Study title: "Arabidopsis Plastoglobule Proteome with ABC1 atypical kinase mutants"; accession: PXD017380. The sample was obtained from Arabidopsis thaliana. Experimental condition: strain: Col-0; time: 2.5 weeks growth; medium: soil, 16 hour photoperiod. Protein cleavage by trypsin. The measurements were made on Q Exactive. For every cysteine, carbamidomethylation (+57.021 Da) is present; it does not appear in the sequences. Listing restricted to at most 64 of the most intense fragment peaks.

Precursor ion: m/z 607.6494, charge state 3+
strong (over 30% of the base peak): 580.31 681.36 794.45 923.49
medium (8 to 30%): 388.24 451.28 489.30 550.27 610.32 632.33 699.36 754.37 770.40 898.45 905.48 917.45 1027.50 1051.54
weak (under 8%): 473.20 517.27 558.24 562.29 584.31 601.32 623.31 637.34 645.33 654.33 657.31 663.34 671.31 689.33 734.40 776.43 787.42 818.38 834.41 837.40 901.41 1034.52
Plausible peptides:
1) ILVEEDAQELTELYR 0.90
Modifications: none | Error: +3.3 ppm | Share of listed intensity explained: 63% | Stretches of unproven order: I1-D6, E12-R15
Fragment annotation: y5 681.36, y6 794.45, y7 923.49, y4 580.31, b6 699.36, y7-H2O 905.48, y8 1051.54, b7 770.40, b8 898.45, b9 1027.50, y8-H2O++ 517.27, y8-NH3 1034.52, y6-H2O 776.43, y5-H2O 663.34, y4-H2O 562.29